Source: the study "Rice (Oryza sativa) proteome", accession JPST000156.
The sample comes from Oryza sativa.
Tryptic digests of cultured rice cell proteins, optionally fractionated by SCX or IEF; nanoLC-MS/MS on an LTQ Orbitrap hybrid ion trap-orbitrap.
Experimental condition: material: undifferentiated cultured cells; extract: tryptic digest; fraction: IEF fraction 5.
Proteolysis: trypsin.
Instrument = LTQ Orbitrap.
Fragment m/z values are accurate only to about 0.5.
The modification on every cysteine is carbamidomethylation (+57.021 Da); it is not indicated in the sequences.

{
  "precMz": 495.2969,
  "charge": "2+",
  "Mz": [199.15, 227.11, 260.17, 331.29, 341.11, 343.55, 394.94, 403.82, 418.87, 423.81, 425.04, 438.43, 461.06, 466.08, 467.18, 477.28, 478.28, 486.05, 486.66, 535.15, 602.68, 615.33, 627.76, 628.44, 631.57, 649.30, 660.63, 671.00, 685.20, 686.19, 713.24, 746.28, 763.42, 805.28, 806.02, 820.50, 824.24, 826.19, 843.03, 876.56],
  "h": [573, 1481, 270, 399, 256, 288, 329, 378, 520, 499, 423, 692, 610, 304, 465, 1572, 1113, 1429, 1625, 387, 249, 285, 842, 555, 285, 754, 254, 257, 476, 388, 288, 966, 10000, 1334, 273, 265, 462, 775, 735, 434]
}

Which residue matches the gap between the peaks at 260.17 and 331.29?
The peaks are 71.12 apart, matching alanine (A) with residue mass 71.04.

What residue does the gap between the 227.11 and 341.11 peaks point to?
The separation is 114.00, consistent with asparagine (N) at residue mass 114.04.

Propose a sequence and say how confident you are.
LLNNGFALK (prob. 99%)

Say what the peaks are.
* 199.15 = a(2)
* 227.11 = b(2)
* 260.17 = y(2)
* 331.29 = y(3)
* 341.11 = b(3)
* 486.05 = p-H2O++
* 649.30 = y(6)
* 746.28 = y(7)-NH3
* 763.42 = y(7)
* 876.56 = y(8)